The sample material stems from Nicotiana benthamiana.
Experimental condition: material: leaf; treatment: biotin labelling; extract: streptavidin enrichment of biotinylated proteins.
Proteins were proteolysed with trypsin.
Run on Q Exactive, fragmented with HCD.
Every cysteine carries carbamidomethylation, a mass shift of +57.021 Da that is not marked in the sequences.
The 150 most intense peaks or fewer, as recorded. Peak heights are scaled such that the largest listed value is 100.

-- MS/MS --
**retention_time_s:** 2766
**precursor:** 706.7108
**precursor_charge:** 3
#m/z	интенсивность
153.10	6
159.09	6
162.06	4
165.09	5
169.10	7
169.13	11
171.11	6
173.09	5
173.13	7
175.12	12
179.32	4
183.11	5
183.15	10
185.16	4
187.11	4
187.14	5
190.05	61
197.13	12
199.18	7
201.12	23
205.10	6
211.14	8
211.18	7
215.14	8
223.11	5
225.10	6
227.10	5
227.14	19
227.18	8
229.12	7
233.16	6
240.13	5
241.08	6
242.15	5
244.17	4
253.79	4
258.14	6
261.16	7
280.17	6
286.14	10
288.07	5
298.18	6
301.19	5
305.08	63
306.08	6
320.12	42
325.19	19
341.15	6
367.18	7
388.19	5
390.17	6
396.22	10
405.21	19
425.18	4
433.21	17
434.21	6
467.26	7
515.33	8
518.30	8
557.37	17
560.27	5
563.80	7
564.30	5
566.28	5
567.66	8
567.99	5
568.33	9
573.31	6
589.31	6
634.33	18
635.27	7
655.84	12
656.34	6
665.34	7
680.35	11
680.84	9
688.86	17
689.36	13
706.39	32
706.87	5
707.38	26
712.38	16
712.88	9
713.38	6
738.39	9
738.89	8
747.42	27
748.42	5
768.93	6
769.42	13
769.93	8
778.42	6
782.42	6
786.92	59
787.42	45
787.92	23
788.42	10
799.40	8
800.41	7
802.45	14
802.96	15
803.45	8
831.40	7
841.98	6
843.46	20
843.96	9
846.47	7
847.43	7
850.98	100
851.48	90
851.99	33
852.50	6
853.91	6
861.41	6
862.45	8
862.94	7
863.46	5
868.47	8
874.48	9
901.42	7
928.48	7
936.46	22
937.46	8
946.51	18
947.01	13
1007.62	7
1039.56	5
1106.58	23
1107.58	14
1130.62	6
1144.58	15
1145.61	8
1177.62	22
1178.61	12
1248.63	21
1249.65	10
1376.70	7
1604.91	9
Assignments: y1 (175.12), y6 (712.38), y7 (799.40), y8 (936.46), y10 (1106.58), y11 (1177.62), y11++ (589.31), y12 (1248.63), y13 (1376.70), y13++ (688.86), y14++ (738.39), y15++ (786.92), y16++ (843.46), b2 (205.10), b3 (320.12), b4 (433.21), y13-NH3++ (680.35), b18-NH3++ (928.48), a4 (405.21), internal AGL (242.15), internal GDI (286.14), internal PVQ (325.19), internal PVQA (396.22), internal PVQAA (467.26), b4 isotope (434.21), y13++ isotope (689.36), y6 isotope (713.38), y14++ isotope (738.89), y15++ isotope (787.42), y15++ 2nd isotope (787.92), y15++ 3rd isotope (788.42), y7 isotope (800.41), y16++ isotope (843.96), y8 isotope (937.46), y10 isotope (1107.58)
Leading candidate: FGDILPVQAAGLHSFFTAAR (confident)
PTMs: none
Formula: C99H148N26O26
Bonds covered: 13 of 19
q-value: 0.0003
Neutral mass: 2117.111 Da
Residues whose order the peaks leave open: F1-G2, G11-L12, F15-A19